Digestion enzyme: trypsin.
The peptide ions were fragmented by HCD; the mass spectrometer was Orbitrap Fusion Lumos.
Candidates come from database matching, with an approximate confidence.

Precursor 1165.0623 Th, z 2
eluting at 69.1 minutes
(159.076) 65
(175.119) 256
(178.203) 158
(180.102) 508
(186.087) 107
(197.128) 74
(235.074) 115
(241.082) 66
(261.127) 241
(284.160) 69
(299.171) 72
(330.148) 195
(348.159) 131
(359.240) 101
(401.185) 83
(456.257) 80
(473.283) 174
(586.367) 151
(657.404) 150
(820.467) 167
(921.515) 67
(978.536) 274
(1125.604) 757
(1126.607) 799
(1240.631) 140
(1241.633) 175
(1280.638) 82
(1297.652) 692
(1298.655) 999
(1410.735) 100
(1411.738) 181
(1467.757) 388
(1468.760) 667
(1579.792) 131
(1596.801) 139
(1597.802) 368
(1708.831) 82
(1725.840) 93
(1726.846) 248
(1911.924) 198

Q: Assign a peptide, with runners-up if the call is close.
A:
* IM[+15.9949]SAGQEEGIGDFGTYALNALR (confident, 99%)

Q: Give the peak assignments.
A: 159.076 is int SA, 175.119 is y1, 186.087 is int GQ, 197.128 is b2-CH4SO, 235.074 is int M[+15.9949]S, 261.127 is b2, 284.160 is b3-CH4SO, 299.171 is int ALN, 330.148 is b3-H2O, 348.159 is b3, 359.240 is y3, 401.185 is b4-H2O, 456.257 is y4-NH3, 473.283 is y4, 586.367 is y5, 657.404 is y6, 820.467 is y7, 921.515 is y8, 978.536 is y9, 1125.604 is y10, 1126.607 is y10 M+1, 1240.631 is y11, 1241.633 is y11 M+1, 1280.638 is y12-NH3, 1297.652 is y12, 1298.655 is y12 M+1, 1410.735 is y13, 1467.757 is y14, 1468.760 is y14 M+1, 1596.801 is y15, 1708.831 is y16-NH3, 1725.840 is y16